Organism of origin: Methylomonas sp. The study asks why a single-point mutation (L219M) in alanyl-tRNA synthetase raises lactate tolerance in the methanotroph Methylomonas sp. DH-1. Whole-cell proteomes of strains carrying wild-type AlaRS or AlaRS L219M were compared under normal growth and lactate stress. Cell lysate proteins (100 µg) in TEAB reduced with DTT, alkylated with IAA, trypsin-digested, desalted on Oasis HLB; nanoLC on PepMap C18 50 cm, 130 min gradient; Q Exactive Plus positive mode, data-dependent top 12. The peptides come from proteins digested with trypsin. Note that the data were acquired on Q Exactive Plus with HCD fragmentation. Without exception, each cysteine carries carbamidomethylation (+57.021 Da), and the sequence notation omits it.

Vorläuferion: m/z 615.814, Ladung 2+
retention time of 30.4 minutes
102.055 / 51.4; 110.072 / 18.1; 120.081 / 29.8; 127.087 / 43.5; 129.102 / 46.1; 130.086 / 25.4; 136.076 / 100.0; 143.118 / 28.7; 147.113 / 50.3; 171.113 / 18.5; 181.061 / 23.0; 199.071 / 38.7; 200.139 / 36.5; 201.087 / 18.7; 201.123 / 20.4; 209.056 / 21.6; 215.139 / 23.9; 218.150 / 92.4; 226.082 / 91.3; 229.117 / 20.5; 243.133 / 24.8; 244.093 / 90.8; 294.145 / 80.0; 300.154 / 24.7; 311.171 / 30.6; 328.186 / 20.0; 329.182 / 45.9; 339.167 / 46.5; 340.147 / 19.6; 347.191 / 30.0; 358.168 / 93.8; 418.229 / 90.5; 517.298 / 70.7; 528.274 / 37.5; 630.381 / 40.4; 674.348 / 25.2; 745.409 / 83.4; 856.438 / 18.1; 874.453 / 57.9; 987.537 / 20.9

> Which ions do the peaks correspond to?
147.113 -> y1 +K | 218.150 -> y2 +A | 347.191 -> y3 +E | 418.229 -> y4 +A | 517.298 -> y5 +V | 630.381 -> y6 +I | 745.409 -> y7 +D | 874.453 -> y8 +E | 987.537 -> y9 +L | 244.093 -> b2 +EN | 129.102 -> y1-H2O | 130.086 -> y1-NH3 | 200.139 -> y2-H2O | 201.123 -> y2-NH3 | 856.438 -> y8-H2O | 226.082 -> b2-H2O | 339.167 -> b3-H2O | 340.147 -> b3-NH3 | 102.055 -> a1 | 329.182 -> a3 | 143.118 -> int. VA-CO | 171.113 -> int. VA | 201.087 -> int. AE | 215.139 -> int. LE-CO | 229.117 -> int. DI | 243.133 -> int. LE | 300.154 -> int. VAE | 328.186 -> int. DIV

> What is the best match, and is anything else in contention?
ENLEDIVAEAK (prob. 0.99)

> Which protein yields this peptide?
Uncharacterized protein (A1332_16770, A0A177MHW1, Methylomonas methanica), residues 85 to 95 (shared; other genes: 2).

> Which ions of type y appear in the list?
y1, y2, y3, y4, y5, y6, y7, y8 and y9.